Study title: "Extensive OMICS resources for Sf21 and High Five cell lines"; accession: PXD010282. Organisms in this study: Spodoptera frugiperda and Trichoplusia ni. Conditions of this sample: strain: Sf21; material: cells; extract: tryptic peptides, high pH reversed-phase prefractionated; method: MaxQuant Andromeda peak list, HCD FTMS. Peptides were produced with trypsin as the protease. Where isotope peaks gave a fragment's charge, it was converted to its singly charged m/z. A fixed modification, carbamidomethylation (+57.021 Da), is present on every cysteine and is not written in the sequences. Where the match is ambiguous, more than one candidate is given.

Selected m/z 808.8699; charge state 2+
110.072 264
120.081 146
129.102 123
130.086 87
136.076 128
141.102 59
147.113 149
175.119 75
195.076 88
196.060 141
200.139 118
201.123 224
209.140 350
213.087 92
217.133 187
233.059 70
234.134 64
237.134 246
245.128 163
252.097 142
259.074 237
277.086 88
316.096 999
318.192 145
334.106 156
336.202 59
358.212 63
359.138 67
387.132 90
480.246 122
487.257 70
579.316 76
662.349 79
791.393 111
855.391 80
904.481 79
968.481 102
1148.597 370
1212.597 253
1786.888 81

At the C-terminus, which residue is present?
Lysine, K.

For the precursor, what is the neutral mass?
The value is 1615.725 Da, the product of (m/z − 1.00728) and 2.

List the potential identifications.
EM(+15.99)GAPFIEM(+15.99)VGFEK
P(correct): 99%
Other candidates: none found

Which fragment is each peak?
147.113 = y1; 480.246 = y4; 579.316 = y5; 855.391 = y7; 968.481 = y8; 1212.597 = y10; 277.086 = b2; 334.106 = b3; 129.102 = y1-H2O; 130.086 = y1-NH3; 662.349 = y6-CH4SO; 791.393 = y7-CH4SO; 904.481 = y8-CH4SO; 1148.597 = y10-CH4SO; 213.087 = b2-CH4SO; 259.074 = b2-H2O; 316.096 = b3-H2O; 387.132 = b4-H2O; 217.133 = int(PF-CO); 245.128 = int(PF); 358.212 = int(PFI); 487.257 = int(PFIE); 120.081 = Imm-F

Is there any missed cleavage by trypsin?
Missed cleavages: none.